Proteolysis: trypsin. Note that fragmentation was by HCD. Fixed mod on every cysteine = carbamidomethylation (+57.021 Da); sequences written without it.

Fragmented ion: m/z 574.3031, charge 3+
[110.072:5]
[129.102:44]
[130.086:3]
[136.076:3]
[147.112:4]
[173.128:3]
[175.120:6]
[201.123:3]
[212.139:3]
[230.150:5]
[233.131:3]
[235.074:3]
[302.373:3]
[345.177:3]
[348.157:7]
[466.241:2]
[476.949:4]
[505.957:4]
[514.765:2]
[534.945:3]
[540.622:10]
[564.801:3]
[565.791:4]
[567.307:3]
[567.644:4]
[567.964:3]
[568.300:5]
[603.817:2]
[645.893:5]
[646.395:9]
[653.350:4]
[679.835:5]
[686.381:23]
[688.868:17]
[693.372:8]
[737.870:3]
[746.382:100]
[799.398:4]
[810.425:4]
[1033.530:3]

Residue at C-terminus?
R = arginine.

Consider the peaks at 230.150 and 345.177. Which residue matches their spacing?
The observed gap, 115.027, agrees with the residue mass of aspartate (D), 115.027.

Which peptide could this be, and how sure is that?
- TKDAVRELDNLQYR, 0.99

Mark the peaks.
136.08 is imm Y; 175.12 is y1; 212.14 is b2-H2O; 230.15 is b2; 345.18 is b3; 466.24 is y3; 540.62 is y13 3+; 568.30 is prec-H2O 3+; 603.82 is y9 2+; 653.35 is y10 2+; 688.87 is y11 2+; 693.37 is y5; 737.87 is y12-NH3 2+; 746.38 is y12 2+; 810.43 is y13 2+